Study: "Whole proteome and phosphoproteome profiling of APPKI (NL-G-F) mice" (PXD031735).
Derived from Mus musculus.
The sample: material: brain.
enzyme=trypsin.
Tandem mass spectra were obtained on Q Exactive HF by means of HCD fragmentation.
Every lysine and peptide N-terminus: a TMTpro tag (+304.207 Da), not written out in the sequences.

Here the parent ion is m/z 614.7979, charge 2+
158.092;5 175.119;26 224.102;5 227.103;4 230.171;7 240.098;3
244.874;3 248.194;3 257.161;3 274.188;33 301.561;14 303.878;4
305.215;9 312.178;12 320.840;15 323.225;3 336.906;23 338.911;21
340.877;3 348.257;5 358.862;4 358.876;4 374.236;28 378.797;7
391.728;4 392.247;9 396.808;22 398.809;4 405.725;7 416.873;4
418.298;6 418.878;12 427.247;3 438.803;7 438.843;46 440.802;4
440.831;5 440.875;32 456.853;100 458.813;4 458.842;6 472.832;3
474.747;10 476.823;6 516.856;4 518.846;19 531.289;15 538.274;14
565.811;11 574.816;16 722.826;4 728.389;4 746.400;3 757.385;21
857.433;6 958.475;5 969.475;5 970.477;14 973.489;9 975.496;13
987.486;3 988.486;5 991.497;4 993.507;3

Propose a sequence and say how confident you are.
{"S(ph)PEQEVR": "high"}

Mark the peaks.
* 158.092 = y1-NH3
* 175.119 = y1
* 257.161 = y2-NH3
* 274.188 = y2
* 305.215 = tag ion
* 531.289 = y4
* 565.811 = precursor-H3PO4 2+
* 728.389 = b4-H3PO4
* 757.385 = y6
* 857.433 = b5-H3PO4